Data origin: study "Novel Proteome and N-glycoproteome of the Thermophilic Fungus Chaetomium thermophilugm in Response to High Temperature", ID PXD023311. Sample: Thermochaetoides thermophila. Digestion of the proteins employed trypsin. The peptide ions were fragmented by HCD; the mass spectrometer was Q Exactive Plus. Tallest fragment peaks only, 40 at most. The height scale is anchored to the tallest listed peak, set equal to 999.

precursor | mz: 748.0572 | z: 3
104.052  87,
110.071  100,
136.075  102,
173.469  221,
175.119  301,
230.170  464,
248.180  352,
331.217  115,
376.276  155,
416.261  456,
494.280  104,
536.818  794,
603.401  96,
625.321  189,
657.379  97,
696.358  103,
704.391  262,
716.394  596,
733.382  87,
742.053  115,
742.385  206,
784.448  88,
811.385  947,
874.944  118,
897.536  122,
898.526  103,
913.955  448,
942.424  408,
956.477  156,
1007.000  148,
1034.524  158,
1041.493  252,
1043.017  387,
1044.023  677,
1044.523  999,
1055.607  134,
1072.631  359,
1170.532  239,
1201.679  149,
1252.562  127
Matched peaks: 175.119 -> y1, 416.261 -> y3, 1072.631 -> y7, 536.818 -> y7^2+, 1201.679 -> y8, 716.394 -> y10^2+, 874.944 -> y13^2+, 956.477 -> y14^2+, 331.217 -> b1, 494.280 -> b2, 625.321 -> b3, 696.358 -> b4, 811.385 -> b5, 942.424 -> b6, 1041.493 -> b7, 1170.532 -> b8, 913.955 -> b12^2+, 1034.524 -> b14^2+, 1055.607 -> y7-17, 742.053 -> precursor-18^3+, 742.385 -> precursor-17^3+, 657.379 -> int(PSK(+229.16)D), 104.052 -> Imm-M, 136.075 -> Imm-Y, 230.170 -> whole tag
Proposed sequence: (+229.16)-TYMADMVEPSK(+229.16)DLQR
Chance of being right: 99%
Modified residues: a TMT 6/10/11-plex tag on the N-terminus and a TMT 6/10/11-plex tag on K11
Formula: C91[13C]8H162N22[15N]2O30S2
Explained intensity: 64%
Cleavages seen: 10 of 14
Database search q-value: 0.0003
Protein: Probable dipeptidyl-aminopeptidase B (CTHT_0073090, G0SHR4)
Neutral mass: 2241.150 Da